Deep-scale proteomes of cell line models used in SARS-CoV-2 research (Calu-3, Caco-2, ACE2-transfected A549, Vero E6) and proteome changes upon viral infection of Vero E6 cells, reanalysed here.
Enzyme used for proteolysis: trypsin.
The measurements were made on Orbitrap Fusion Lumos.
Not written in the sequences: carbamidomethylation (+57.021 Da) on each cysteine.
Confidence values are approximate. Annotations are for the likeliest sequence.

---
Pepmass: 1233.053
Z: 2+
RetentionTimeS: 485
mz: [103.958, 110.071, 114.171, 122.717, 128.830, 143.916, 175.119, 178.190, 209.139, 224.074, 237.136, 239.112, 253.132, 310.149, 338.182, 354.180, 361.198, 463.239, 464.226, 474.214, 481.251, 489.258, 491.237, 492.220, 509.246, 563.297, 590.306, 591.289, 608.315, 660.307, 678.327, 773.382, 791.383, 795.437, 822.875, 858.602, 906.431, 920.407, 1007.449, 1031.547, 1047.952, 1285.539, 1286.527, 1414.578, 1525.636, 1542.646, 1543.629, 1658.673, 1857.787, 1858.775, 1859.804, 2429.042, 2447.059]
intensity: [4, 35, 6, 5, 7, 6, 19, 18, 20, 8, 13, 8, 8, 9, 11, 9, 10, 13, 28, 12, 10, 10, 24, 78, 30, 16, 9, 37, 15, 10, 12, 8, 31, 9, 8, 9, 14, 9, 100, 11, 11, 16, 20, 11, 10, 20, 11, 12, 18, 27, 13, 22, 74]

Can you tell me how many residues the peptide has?
21 amino acid residues.

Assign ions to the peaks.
{"175.12": "y1 +R", "361.20": "y2 +W", "489.26": "y3 +Q", "791.38": "y6 +SSQ", "920.41": "y7 +E", "1007.45": "y8 +S", "1285.54": "y10 +YD", "1414.58": "y11 +E", "1542.65": "y12 +Q", "1857.79": "y15 +SLD", "509.25": "b5", "608.32": "b6 +V", "773.38": "y6-H2O", "1525.64": "y12-NH3", "253.13": "b3-H2O", "354.18": "b4-H2O", "491.24": "b5-H2O", "492.22": "b5-NH3", "590.31": "b6-H2O", "591.29": "b6-NH3", "678.33": "b7-NH3", "906.43": "b9-NH3", "481.25": "a5", "209.14": "internal HV-CO", "237.14": "internal HV", "239.11": "internal TH", "310.15": "internal ATH", "338.18": "internal THV", "110.07": "imm. H", "1858.78": "y15 13C"}

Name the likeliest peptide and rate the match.
QAATHVSLDQEYDSESSQQWR
Conf.: very high, 99%

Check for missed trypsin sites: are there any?
None were missed.

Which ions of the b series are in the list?
b5 and b6.

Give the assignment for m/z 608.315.
The ion observed at m/z 608.315 is b6. It represents the first 6 residues (QAATHV), charge 1+.

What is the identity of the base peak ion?
The peak at m/z 1007.449 is assigned to y8, which represents the last 8 residues (SESSQQWR), charge 1+.